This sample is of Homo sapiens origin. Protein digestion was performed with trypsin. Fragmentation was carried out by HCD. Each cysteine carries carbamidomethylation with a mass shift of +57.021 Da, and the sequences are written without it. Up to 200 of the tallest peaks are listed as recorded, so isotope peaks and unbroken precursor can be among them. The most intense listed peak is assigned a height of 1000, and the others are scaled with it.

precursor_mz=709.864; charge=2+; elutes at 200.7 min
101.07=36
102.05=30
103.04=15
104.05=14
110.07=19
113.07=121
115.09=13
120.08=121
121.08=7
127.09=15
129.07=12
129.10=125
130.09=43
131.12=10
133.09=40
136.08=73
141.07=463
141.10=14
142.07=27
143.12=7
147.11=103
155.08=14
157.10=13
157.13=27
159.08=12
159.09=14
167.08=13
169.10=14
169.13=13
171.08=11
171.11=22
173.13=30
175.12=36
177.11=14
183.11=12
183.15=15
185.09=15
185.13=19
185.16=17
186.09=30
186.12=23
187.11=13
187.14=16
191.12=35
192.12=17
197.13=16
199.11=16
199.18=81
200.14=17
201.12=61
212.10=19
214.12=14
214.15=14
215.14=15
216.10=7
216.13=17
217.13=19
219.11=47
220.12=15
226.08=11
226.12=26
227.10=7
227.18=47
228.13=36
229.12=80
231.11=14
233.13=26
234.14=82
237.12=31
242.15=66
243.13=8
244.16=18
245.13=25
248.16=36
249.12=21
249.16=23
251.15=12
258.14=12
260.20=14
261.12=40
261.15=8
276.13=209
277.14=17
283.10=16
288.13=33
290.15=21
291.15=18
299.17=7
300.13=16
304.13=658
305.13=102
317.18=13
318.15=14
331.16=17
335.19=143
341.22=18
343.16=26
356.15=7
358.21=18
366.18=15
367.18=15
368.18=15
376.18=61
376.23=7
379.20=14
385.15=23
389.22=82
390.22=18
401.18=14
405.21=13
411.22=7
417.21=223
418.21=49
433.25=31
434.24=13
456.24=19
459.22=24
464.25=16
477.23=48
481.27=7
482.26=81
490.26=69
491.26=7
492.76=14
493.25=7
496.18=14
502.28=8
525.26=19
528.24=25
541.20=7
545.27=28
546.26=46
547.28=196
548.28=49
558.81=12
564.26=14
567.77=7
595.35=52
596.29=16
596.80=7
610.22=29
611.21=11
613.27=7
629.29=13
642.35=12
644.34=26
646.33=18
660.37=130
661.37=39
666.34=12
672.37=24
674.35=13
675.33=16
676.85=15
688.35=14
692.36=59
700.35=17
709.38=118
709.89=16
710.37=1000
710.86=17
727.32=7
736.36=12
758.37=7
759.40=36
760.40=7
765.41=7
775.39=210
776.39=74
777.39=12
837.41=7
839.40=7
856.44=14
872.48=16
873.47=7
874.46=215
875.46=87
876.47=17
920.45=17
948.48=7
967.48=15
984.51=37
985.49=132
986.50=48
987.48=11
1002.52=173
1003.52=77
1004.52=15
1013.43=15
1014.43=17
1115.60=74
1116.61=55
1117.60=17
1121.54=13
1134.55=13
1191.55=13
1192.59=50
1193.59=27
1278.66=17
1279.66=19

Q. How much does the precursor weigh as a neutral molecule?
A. It is 1417.713 Da, since (m/z − 1.00728) × 2 gives that value.

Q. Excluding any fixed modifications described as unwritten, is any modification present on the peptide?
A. Yes, this peptide carries carbamylation on the N-terminus.

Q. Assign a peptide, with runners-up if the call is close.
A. [Carbamyl]-PYIQVDIGGGQTK
Confidence in the match: 0.99

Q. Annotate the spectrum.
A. 147.11 -> y1; 248.16 -> y2; 490.26 -> y5; 547.28 -> y6; 660.37 -> y7; 775.39 -> y8; 874.46 -> y9; 1002.52 -> y10; 1115.60 -> y11; 1278.66 -> y12; 141.07 -> b1; 304.13 -> b2; 417.21 -> b3; 545.27 -> b4; 644.34 -> b5; 129.10 -> y1-18; 130.09 -> y1-17; 358.21 -> y3-18; 642.35 -> y7-18; 758.37 -> y8-17; 984.51 -> y10-18; 985.49 -> y10-17; 492.76 -> y10-18(2+); 528.24 -> b4-17; 113.07 -> a1; 276.13 -> a2; 389.22 -> a3; 143.12 -> IG-28 internal; 171.11 -> IG internal; 186.09 -> GQ internal; 200.14 -> QV-28 internal; 201.12 -> DI-28 internal; 214.15 -> IQ-28 internal; 228.13 -> QV internal; 229.12 -> DI internal; 242.15 -> IQ internal; 300.13 -> GGGQ internal; 341.22 -> IQV internal; 343.16 -> QVD internal; 405.21 -> YIQ internal; 456.24 -> IQVD internal; 101.07 -> imm(Q); 136.08 -> imm(Y); 142.07 -> b1+i; 277.14 -> a2+i; 305.13 -> b2+i; 390.22 -> a3+i; 418.21 -> b3+i; 491.26 -> y5+i; 493.25 -> y10-18(2+)+i; 548.28 -> y6+i; 661.37 -> y7+i; 776.39 -> y8+i; 777.39 -> y8+2i; 875.46 -> y9+i; 876.47 -> y9+2i; 986.50 -> y10-17+i; 1003.52 -> y10+i; 1116.61 -> y11+i; 1117.60 -> y11+2i; 1279.66 -> y12+i

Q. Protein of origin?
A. Endoplasmic reticulum chaperone BiP (HSPA5, P11021), residues 126 to 138.

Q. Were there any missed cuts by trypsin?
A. No missed sites.

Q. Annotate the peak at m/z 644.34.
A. The identity of the m/z 644.34 peak is b5: the first 5 residues (PYIQV), charge 1+.

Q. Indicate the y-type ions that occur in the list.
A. y1, y2, y5, y6, y7, y8, y9, y10, y11 and y12.